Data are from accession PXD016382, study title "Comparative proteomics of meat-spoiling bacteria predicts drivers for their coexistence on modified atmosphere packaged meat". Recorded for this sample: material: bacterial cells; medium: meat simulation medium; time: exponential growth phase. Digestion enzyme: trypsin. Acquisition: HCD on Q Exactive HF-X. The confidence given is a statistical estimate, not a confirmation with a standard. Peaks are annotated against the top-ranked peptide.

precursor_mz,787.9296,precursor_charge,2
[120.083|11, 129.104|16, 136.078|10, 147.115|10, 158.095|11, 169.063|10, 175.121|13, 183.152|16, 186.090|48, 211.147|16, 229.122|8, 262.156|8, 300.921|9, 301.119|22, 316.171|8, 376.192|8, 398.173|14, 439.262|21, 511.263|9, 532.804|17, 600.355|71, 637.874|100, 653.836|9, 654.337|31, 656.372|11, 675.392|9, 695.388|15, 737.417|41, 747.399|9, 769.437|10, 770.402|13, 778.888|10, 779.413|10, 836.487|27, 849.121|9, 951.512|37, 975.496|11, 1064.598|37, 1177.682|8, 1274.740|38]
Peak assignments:
  175.121 y1 +R
  262.156 y2 +S
  600.355 y5 +PQI
  737.417 y6 +H
  836.487 y7 +V
  951.512 y8 +D
  1064.598 y9 +L
  532.804 y9++
  1177.682 y10 +I
  1274.740 y11 +P
  637.874 y11++
  695.388 y12++ +D
  186.090 b2 +NA
  301.119 b3 +D
  398.173 b4 +P
  511.263 b5 +I
  975.496 b9
  169.063 b2-NH3
  158.095 a2
  779.413 precursor-NH3++
  183.152 internal-PI-CO
  211.147 internal-PI
  229.122 internal-LD
  439.262 internal-DPIL
  675.392 internal-PILDVH
Candidate: NADPILDVHPQISR
Certainty: 99%
PTMs: none
Monoisotopic mass: 1573.8213 Da
Explained intensity: 78%
Backbone bonds with an ion: 10 of 13
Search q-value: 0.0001
Taxon: Brochothrix thermosphacta
Measured neutral mass: 1573.845 Da